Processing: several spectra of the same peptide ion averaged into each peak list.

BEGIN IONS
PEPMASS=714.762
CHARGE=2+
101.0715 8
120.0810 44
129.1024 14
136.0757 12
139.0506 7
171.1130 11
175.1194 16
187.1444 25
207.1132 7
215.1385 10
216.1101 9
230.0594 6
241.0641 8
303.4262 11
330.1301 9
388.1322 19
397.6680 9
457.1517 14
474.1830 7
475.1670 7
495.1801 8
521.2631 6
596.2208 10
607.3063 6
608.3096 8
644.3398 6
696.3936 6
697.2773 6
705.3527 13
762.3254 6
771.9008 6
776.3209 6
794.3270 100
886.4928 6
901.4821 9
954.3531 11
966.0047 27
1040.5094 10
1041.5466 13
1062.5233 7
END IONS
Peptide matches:
#1 C(pyrocam)PFSC(cam)PTTC(cam)C(cam)R (very strong)
Modified residues: cyclised carbamidomethylation on C1, carbamidomethylation on C5, carbamidomethylation on C9 and carbamidomethylation on C10
Ions assigned: 175.1194 = y1 +R, 495.1801 = y3 +C(cam)C(cam), 596.2208 = y4 +T, 697.2773 = y5 +T, 794.3270 = y6 +P, 397.6680 = y6^2, 954.3531 = y7 +C(cam), 241.0641 = b2 +C(pyrocam)P, 388.1322 = b3 +F, 475.1670 = b4 +S, 776.3209 = y6-H2O, 457.1517 = b4-H2O, 120.0810 = imm. F

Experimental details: Source organism: Escherichia coli. Spectra were acquired by HCD fragmentation.